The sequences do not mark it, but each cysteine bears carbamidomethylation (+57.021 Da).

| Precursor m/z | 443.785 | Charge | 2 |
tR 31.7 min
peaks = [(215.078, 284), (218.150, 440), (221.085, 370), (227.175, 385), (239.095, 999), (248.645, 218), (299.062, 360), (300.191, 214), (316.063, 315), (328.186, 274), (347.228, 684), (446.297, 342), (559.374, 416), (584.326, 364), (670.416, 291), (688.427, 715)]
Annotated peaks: 347.228 = y2 | 446.297 = y3 | 688.427 = y5 | 328.186 = b3 | 670.416 = y5-H2O | 300.191 = a3
Peptide call: VVEIVK(lac)K
Match confidence: 55%
Not ruled out: VVEIVKK(lac) (confidence 20%)
These differ only in where the modification sits.

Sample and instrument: This sample is of Homo sapiens origin. Sample details: strain: HepG2; material: cells; health: hepatoblastoma; genotype: wild type; extract: lysine lactylation peptide enrichment (pan anti-Kla). Protease used: trypsin. The instrument was Q Exactive HF, and the fragmentation method was HCD.